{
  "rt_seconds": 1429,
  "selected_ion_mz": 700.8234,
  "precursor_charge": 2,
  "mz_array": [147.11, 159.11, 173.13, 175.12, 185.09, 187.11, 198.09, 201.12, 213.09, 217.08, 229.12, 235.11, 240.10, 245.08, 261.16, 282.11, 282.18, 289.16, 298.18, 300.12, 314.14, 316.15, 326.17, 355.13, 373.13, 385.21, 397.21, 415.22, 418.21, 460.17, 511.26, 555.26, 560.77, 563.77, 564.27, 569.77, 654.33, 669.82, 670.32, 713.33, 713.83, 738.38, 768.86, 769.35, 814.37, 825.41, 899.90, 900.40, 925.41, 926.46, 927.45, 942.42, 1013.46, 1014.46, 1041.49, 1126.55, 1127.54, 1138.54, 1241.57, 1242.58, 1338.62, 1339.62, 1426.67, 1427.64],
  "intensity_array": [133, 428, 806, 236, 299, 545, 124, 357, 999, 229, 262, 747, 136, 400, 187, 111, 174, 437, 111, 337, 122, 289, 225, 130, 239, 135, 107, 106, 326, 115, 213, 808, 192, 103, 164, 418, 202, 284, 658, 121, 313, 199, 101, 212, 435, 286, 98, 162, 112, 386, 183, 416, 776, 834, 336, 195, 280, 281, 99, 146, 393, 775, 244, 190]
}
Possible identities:
1) DFPDTSGGISYNK (confidence 0.99)
Modified residues: none | Elemental formula: C61H89N15O23 | Monoisotopic mass: 1399.6256 Da | Explained intensity: 17% | Cleavages seen: 8 of 12 | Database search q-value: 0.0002 | Order taken from the database: D1-F2, G7-I9, S10-Y11
Annotated peaks: [(147.11, "y1+"), (235.11, "a2+"), (261.16, "y2+"), (511.26, "y4+"), (560.77, "y11-H2O++"), (569.77, "y11++"), (738.38, "y7+"), (825.41, "y8+"), (926.46, "y9+"), (1041.49, "y10+"), (1138.54, "y11+")]
Probably mixed in: VSIDEQSPDIAQC[+57.0215]VHENR [z=3] - y1+ 175.12, b2+ 187.11, y2+ 289.16, b4+ 415.22, y3+ 418.21, y4+ 555.26, y5+ 654.33, y6+ 814.37, y7+ 942.42, y8+ 1013.46, y9+ 1126.55, y10+ 1241.57, y11+ 1338.62

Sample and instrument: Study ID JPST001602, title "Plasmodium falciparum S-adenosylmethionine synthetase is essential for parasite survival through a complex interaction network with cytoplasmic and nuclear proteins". The sample: organism: Plasmodium falciparum; strain: NF54; extract: streptavidin pull-down of biotinylated proteins; method: nanoLC-MS/MS Orbitrap Exploris 480 DDA positive mode. Digestion of the proteins employed trypsin. The spectra were recorded with HCD fragmentation.